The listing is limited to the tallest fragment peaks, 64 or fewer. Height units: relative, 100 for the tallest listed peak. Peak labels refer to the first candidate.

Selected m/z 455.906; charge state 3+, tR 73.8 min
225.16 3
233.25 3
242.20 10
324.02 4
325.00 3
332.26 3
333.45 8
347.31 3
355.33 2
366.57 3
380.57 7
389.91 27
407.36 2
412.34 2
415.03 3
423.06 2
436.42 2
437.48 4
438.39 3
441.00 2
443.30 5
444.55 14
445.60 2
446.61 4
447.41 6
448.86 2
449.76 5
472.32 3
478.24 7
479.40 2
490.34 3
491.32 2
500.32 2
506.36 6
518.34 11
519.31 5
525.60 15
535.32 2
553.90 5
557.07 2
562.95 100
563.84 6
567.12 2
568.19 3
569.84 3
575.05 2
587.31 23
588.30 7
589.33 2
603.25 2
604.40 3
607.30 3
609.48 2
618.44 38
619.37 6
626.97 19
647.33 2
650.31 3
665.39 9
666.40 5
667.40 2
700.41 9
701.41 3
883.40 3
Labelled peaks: 562.95 -> y9^2, 626.97 -> y10^2, 444.55 -> b7^2, 242.20 -> b2 or b4^2, 478.24 -> y4, 506.36 -> y8^2, 883.40 -> y7, 225.16 -> b2-NH3, 347.31 -> y3, 607.30 -> y5, 479.40 -> y4+i
Putative peptide: LQLKEFEMAEK
Reliability: 99%
Mods: none | Elemental formula: C61H100N14O19S | Theoretical neutral mass: 1364.7010 Da | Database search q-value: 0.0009 | Protein: 28S ribosomal protein S28, mitochondrial (A0A8W8NEB6) | Position in protein: 147-157 | Residues whose order the peaks leave open: E5-F6, A9-K11

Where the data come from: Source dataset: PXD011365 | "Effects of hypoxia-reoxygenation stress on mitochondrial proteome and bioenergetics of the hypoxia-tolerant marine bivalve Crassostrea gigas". The sample was taken from Magallana gigas. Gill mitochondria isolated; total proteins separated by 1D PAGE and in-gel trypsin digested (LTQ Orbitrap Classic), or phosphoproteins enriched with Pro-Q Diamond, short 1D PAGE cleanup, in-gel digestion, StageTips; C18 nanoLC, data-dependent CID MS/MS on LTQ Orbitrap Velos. Sample details: material: gill mitochondria; extract: phosphoprotein-enriched mitochondrial proteins. Protease used: trypsin. The technique used to fragment the peptides was CID. Fragment m/z values are accurate only to about 0.5.